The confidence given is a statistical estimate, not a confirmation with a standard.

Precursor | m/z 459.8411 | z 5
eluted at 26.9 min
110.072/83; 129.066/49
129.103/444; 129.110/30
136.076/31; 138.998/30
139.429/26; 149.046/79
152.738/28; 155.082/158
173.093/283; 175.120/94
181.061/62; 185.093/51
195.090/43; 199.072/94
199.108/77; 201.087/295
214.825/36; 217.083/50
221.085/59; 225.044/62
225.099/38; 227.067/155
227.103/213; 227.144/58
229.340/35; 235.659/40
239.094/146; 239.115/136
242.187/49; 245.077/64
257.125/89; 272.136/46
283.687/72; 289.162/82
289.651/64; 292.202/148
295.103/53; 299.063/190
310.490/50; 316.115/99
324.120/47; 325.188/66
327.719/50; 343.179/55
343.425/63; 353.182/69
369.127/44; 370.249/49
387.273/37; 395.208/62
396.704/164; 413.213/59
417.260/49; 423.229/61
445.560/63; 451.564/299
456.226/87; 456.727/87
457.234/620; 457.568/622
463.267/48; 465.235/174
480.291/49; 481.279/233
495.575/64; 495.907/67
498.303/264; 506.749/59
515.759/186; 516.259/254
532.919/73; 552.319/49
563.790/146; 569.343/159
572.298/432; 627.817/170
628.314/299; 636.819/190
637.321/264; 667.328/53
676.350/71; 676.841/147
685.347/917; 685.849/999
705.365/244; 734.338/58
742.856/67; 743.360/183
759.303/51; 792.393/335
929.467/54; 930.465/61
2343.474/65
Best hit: LKQQIAEDPELTHSSSN(deam)KIGV
Match probability: 90%
Not ruled out: nothing close
Elemental formula: C98H163N27O36
Monoisotopic mass: 2294.1754 Da
Share of listed intensity explained: 57%
Cleavages seen: 11 of 20
Neutral mass: 2294.169 Da
Residues the ladder does not order: L1-K2, I5-E7, S15-V21
Fragment ions:
mz,ion
110.072,imm(H)
242.187,b2
310.490,y9+++
316.115,internal AED
370.249,b3
396.704,y8++
456.226,y9-H2O++
456.727,y9-NH3++
457.234,y13+++
457.568,y13+++ isotope
465.235,y9++
480.291,b4-H2O
481.279,b4-NH3
495.575,y14+++
495.907,y14+++ isotope
498.303,b4
506.749,y10-H2O++
515.759,y10++
563.790,y11-NH3++
572.298,y11++
627.817,y12-H2O++
628.314,y12-NH3++
636.819,y12++
637.321,y12++ isotope
676.350,y13-H2O++
676.841,y13-NH3++
685.347,y13++
685.849,y13++ isotope
705.365,y7
734.338,y14-NH3++
742.856,y14++
792.393,y8
929.467,y9
930.465,y9 isotope

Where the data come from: The analysed material came from Homo sapiens. The method of fragmentation was HCD.